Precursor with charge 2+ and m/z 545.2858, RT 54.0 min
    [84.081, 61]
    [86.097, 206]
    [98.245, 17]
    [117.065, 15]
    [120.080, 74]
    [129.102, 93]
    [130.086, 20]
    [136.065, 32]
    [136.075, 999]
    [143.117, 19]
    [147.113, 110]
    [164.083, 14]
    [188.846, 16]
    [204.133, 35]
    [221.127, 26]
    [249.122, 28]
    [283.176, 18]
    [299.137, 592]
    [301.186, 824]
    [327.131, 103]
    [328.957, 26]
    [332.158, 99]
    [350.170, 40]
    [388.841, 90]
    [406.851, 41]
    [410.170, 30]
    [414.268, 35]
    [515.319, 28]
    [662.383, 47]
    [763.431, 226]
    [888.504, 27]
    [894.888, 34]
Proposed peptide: YYTFTIPGK - 99%
Molecular formula: C54H76N10O14
Calculated mass: 1088.5542 Da
Mass error: +2.6 ppm
Explained intensity: 92%
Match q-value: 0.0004
Residues whose order the peaks leave open: none
Matched peaks: imm Y at 136.075 | y3 at 301.186 | a2 at 299.137 | y7 at 763.431 | imm L/I at 86.097 | y1 at 147.113 | b2 at 327.131 | internal-TFT-H2O at 332.158 | y1-H2O at 129.102 | imm F at 120.080 | imm K-NH3 at 84.081 | y6 at 662.383 | internal-TFT at 350.170 | y2 at 204.133 | y4 at 414.268 | b3-H2O at 410.170 | y5 at 515.319 | internal-TF at 249.122 | internal-TF-CO at 221.127 | y1-NH3 at 130.086 | y3-H2O at 283.176

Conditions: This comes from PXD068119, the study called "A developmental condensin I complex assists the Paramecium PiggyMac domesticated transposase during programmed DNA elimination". The sample was prepared from Paramecium tetraurelia. The study asks how the Paramecium PiggyMac (Pgm) domesticated transposase and its PgmL partners are targeted during programmed DNA elimination. Proximity labelling proteomes of Pgm and PgmL4a revealed condensin I subunits, and immunoprecipitations of a developmental condensin tested its physical links to the cleavage machinery. Digest: trypsin. Data were collected on timsTOF Pro 2.